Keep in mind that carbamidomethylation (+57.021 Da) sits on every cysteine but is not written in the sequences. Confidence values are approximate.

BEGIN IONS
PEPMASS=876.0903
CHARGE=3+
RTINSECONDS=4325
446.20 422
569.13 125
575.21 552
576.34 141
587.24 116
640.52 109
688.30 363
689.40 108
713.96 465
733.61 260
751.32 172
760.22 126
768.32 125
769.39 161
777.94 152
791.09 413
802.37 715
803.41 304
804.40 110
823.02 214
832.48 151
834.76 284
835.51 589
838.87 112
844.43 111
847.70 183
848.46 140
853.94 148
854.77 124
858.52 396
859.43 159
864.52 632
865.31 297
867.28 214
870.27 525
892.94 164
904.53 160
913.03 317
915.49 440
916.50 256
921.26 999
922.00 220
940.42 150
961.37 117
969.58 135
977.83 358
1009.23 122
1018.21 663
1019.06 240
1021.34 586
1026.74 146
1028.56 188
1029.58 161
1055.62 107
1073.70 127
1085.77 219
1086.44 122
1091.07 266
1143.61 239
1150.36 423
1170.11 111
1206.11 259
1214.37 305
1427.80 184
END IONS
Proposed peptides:
  QAQEESLGDNKPADDLLNLEGVDR [firm]
Modified residues: none; Formula: C108H176N32O44; Calculated mass: 2625.2518 Da; Mass error: -1.0 ppm; Explained intensity: 54%; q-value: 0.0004; Peptide ends: one end was not made by the enzyme; Order not fixed by the main ion series: Q1-A2, P12-D14, G21-R24
Labelled peaks:
921.26: y17^2
802.37: y7
1021.34: y19^2
575.21: y5
870.27: p-H2O^3
713.96: y13^2
915.49: y8
1150.36: y21^2
446.20: y4
688.30: y6
977.83: y18^2
913.03: b17^2
1214.37: y22^2
803.41: y7 13C
834.76: y15^2
1091.07: b20^2
916.50: y8 13C
1143.61: y10
1085.77: y20^2
1028.56: y9
892.94: y16^2
777.94: y14^2
940.42: b9-H2O
1026.74: b19^2
576.34: y5 13C
768.32: b7-H2O
689.40: y6 13C

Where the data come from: Sample species: Escherichia coli. The study asks how formylation or acetylation of initiator methionines affects their oxidation and their enzymatic reduction by methionine sulfoxide reductases. These two runs appear to be in vitro assays of a formylated MobB N-terminal substrate reduced by MsrA or by MsrB. enzyme=trypsin. The data were collected using CID fragmentation. Fragment tolerance: 0.5 m/z.